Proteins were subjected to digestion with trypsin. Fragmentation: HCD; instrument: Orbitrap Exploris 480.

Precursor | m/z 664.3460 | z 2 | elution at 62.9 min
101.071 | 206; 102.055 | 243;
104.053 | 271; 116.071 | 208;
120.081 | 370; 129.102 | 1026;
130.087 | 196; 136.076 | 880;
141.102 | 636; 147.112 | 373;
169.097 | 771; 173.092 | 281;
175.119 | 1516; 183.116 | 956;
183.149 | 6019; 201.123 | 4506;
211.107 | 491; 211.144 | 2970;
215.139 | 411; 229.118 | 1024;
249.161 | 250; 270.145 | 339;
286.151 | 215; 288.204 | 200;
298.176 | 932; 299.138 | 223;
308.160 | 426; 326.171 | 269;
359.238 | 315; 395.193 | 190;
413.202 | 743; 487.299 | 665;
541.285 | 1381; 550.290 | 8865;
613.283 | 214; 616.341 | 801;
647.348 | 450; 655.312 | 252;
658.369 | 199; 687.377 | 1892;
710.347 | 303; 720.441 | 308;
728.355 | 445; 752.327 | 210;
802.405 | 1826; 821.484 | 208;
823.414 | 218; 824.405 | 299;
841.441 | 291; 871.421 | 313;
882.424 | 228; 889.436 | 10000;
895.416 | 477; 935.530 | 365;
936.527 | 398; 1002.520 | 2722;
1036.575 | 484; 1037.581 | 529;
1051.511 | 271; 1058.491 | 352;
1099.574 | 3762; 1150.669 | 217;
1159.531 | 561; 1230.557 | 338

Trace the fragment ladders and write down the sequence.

The precursor's neutral mass is 1326.677 Da, given m/z 664.3460 and charge 2+.

Starting from water plus a proton (19.018), the y series reads from the C-terminus:
y1 175.119: +156.101 = R
y2 288.204: +113.085 = L/I
y3 359.238: +71.034 = A
y4 487.299: +128.061 = Q
y5 616.341: +129.042 = E
y6 687.377: +71.036 = A
y7 802.405: +115.028 = D
y8 889.436: +87.031 = S
y9 1002.520: +113.084 = L/I
y10 1099.574: +97.054 = P
Subtract the last y ion from the whole peptide (MH+): 228.11 = a mass that would fit D + L/I, or E + V, or M + P

Reading from the N-terminal end, the b series starts at a proton (1.007):
b2 229.118: +228.111 = a mass that would fit D + L/I, or E + V, or M + P
b3 326.171: +97.053 = P

That gives [228.111 Da]PLSDAEQALR; these steps do not settle the rest. Any L could be I.

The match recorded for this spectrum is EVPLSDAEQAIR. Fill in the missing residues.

228.111 Da is EV, whose residues add up to 228.111.
The whole peptide comes to 1326.678 Da, against 1326.677 measured.

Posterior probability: 0.99
What each peak is:
175.119: y1
288.204: y2
359.238: y3
487.299: y4
616.341: y5
687.377: y6
802.405: y7
889.436: y8
1002.520: y9
1099.574: y10
550.290: y10++
229.118: b2
326.171: b3
871.421: y8-H2O
541.285: y10-H2O++
211.107: b2-H2O
308.160: b3-H2O
102.055: a1
201.123: a2
298.176: a3
183.149: int(PL-CO)
211.144: int(PL)
413.202: int(PLSD)
613.283: int(PLSDAE)
101.071: Q immonium
Further peaks fit a co-eluting peptide: ELKDQNILTNTGLFQKK (3+), giving y1 147.112, y6 720.441, b6 728.355, y7 821.484, b7 841.441, y8 935.530, y9 1036.575